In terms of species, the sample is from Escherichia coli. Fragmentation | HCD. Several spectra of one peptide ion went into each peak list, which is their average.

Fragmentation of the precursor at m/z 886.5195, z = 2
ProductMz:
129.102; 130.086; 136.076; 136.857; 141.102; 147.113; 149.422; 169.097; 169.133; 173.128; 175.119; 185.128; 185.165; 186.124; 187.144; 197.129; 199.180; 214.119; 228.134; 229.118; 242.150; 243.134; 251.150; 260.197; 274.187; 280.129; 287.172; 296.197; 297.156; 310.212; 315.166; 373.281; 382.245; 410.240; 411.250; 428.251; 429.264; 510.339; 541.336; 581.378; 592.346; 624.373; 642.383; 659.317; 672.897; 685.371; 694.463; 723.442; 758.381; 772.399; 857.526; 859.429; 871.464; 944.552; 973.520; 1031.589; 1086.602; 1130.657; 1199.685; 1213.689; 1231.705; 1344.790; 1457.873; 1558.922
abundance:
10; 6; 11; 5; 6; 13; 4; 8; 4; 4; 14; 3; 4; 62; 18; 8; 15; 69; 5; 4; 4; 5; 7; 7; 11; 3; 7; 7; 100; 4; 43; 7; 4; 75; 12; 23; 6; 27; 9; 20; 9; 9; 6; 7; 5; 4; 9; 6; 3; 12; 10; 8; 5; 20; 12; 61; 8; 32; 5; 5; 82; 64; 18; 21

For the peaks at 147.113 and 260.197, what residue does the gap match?
A difference of 113.084 is observed; it matches leucine or isoleucine (L/I), residue mass 113.084.

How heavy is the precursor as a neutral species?
Result 1771.024 Da; calc: (m/z − 1.00728) × 2.

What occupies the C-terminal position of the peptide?
Lysine (K).

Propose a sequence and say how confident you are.
NVTIITVSSYIAHLLK (0.99)

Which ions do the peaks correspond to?
y1-H2O (129.102); y1-NH3 (130.086); Y immonium (136.076); y1 (147.113); IA internal (185.128); a2 (186.124); b2 (214.119); HL internal (251.150); y2 (260.197); a3 (287.172); b3-H2O (297.156); b3 (315.166); y3 (373.281); b4-H2O (410.240); b4-H2O isotope (411.250); b4 (428.251); TIIT internal (429.264); y4 (510.339); b5 (541.336); y5 (581.378); b6-H2O (624.373); b6 (642.383); y12 2+ (672.897); y6 (694.463); b7-H2O (723.442); y7 (857.526); y8 (944.552); y9 (1031.589); y10 (1130.657); y11-H2O (1213.689); y11 (1231.705); y12 (1344.790); y13 (1457.873); y14 (1558.922)

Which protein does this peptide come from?
Uncharacterized HTH-type transcriptional regulator YciT (yciT, P76034), residues 111 to 126.

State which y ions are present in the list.
y1, y2, y3, y4, y5, y6, y7, y8, y9, y10, y11, y12, y13 and y14.

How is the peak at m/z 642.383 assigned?
That's b6 at m/z 642.383, in other words the first 6 residues (NVTIIT), charge 1+.

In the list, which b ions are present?
b2, b3, b4, b5 and b6.